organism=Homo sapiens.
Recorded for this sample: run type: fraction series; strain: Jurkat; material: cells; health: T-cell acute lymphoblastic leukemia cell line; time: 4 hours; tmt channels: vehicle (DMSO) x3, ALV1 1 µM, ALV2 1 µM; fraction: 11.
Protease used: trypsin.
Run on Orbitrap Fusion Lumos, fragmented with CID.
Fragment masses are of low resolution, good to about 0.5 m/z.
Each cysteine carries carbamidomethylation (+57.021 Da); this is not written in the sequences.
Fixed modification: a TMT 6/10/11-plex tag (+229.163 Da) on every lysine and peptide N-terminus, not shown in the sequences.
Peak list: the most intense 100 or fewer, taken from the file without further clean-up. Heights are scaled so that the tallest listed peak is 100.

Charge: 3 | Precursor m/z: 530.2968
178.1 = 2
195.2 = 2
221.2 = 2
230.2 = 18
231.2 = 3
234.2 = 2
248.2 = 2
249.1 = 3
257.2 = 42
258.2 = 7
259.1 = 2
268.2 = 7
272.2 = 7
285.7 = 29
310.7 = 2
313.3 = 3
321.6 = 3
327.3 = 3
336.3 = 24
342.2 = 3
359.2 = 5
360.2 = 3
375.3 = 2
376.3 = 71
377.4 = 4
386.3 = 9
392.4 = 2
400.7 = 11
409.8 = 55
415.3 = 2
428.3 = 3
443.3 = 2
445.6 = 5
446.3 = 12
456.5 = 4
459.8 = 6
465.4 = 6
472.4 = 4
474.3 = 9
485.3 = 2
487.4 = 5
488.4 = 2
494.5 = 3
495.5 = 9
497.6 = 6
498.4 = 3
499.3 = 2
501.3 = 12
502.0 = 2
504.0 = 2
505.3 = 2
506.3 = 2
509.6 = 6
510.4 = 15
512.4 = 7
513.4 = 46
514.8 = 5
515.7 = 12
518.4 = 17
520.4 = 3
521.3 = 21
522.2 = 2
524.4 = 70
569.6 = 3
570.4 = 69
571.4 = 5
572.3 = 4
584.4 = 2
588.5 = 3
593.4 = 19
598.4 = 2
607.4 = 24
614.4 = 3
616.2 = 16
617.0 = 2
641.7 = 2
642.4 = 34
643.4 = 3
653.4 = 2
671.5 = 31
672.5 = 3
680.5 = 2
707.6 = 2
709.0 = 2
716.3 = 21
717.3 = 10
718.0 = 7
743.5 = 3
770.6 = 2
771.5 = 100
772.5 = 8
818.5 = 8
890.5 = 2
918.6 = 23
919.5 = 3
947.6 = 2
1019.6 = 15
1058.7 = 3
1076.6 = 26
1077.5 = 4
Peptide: ESPVEFTGHK (0.99)
Molecular formula: C66[13C]8H115N15[15N]2O21; Calculated mass: 1587.8663 Da; Precursor mass error: +1.5 ppm; Explained intensity: 62%; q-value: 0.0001; Protein match: Polynucleotide 5'-hydroxyl-kinase NOL9 (NOL9, Q5SY16); Order taken from the database: P3-V4
Annotation: b5 at 771.5, y1 at 376.3, y3 at 570.4, y5^2 at 409.8, y2 at 513.4, y2^2 at 257.2, b4 at 642.4, y4 at 671.5, y3^2 at 285.7, b8 at 1076.6, y4^2 at 336.3, b6 at 918.6, y9^2 at 616.2, b7^2 at 510.4, b7 at 1019.6, b2 at 446.3, b7-H2O^2 at 501.3, b5^2 at 386.3, y6^2 at 474.3, y5 at 818.5, b5 M+1 at 772.5, b6^2 at 459.8, b1 at 359.2, y3 M+1 at 571.4, b8 M+1 at 1077.5, b6 M+1 at 919.5, b2-H2O at 428.3, b4 M+1 at 643.4, y4 M+1 at 672.5, y6 at 947.6, y4-H2O at 653.4